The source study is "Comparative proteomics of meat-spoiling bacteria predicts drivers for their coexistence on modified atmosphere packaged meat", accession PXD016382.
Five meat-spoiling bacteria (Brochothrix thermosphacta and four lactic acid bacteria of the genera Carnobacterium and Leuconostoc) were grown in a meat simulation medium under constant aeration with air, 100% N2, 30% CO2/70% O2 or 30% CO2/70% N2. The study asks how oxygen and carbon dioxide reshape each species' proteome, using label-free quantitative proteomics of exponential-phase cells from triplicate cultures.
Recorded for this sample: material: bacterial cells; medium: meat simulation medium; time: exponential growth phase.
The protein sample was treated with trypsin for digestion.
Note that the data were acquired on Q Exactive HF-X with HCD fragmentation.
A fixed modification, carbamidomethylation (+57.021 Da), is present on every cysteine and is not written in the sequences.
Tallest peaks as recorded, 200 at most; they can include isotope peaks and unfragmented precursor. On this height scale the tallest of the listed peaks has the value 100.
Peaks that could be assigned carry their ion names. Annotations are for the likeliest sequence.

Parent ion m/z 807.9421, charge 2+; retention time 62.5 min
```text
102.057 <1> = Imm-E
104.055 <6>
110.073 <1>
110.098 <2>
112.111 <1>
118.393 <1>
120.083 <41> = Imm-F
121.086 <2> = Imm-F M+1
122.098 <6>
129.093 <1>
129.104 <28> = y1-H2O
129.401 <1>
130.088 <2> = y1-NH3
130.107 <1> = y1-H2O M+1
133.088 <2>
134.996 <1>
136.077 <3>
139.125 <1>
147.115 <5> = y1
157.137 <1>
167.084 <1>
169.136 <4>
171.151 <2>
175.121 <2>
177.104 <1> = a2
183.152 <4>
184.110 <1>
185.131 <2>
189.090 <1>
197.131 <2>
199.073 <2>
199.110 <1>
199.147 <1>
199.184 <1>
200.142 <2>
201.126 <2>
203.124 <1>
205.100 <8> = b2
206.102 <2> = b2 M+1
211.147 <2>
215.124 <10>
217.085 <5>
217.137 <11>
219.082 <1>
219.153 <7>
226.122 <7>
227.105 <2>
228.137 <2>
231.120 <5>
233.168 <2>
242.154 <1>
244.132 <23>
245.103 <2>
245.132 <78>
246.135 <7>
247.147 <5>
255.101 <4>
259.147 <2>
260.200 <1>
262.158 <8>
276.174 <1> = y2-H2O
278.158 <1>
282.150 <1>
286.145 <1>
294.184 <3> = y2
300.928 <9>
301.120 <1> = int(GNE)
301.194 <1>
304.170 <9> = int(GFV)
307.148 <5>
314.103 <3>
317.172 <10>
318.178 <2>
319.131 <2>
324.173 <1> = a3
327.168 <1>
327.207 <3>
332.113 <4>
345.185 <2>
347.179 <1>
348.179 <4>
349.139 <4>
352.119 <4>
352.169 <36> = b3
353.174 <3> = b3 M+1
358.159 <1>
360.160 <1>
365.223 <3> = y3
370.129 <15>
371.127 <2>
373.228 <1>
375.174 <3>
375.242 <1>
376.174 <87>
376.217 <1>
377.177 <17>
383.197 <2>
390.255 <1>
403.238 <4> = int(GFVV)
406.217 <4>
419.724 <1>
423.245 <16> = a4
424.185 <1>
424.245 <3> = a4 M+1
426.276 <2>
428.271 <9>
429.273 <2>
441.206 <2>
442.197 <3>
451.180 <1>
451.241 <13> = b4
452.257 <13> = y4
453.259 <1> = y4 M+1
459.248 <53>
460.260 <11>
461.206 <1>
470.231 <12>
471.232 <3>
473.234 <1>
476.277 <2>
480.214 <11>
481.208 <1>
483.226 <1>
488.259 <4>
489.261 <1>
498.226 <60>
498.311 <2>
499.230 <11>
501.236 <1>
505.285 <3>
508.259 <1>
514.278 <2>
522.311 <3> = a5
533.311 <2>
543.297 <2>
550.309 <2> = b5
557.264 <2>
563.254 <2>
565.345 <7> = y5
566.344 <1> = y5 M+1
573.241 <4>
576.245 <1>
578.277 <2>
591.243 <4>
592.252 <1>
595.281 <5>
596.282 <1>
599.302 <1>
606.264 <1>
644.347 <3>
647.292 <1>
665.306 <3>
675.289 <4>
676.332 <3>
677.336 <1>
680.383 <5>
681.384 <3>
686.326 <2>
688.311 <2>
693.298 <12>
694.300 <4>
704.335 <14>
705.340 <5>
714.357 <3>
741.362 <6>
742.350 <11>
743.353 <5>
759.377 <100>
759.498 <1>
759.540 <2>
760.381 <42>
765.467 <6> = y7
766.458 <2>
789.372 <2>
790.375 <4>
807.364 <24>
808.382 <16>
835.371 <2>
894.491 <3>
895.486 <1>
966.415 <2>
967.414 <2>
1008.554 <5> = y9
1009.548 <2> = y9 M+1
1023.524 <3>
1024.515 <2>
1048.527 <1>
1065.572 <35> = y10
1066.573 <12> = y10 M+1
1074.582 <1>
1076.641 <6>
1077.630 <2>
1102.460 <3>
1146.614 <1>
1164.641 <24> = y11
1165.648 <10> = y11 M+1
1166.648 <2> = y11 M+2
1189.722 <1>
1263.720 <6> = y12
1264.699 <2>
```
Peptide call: FGFVVGNESIISAFK (prob. 99%)
Modified residues: none
Elemental formula: C77H115N17O21
Calculated monoisotopic mass: 1613.8453 Da
Source protein: Aspartate aminotransferase (mtnE, A0A1D2LZ78)
Protein positions: 250-264
Neutral mass: 1613.870 Da
Stretches of unproven order: F1-G2, N7-E8, S9-I10